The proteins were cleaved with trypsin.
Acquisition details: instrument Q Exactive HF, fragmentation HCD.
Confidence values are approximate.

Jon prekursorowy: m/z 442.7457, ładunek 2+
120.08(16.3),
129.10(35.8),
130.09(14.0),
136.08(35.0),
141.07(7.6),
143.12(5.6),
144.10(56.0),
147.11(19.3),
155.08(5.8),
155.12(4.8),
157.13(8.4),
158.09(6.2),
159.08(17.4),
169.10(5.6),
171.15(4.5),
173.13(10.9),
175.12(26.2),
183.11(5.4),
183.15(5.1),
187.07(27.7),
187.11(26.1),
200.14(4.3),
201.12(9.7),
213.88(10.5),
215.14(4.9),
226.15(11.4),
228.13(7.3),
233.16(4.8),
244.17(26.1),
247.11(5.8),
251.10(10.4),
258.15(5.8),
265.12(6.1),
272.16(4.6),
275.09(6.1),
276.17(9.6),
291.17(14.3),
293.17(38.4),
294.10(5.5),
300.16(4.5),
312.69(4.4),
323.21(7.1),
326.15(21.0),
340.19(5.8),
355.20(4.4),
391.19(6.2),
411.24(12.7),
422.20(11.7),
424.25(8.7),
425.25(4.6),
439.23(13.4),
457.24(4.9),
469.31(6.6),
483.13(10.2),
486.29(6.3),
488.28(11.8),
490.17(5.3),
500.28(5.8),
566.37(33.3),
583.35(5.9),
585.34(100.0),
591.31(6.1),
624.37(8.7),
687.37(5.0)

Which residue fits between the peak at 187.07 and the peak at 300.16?
Between the peaks lies a gap of 113.09, matching leucine or isoleucine (L/I), for which the residue mass is 113.08.

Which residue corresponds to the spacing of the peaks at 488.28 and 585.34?
Delta = 97.06; match: proline (P) (residue mass 97.05).

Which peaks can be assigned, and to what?
- y1, 147.11
- y5, 488.28
- y6, 585.34
- y6++, 293.17
- b2, 187.07
- b3, 300.16
- y1-H2O, 129.10
- y1-NH3, 130.09
- a2, 159.08
- a3, 272.16
- int(PGGN), 326.15
- int(PGGNI), 439.23

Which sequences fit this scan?
DAIPGGNIK
Certainty: 95%
Runners-up: none

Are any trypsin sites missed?
Missed cleavages: none.

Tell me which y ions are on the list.
y1, y5 and y6.

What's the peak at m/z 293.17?
The peak at m/z 293.17 belongs to y6++, i.e. the last 6 residues (PGGNIK), charge 2+.

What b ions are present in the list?
b2 and b3.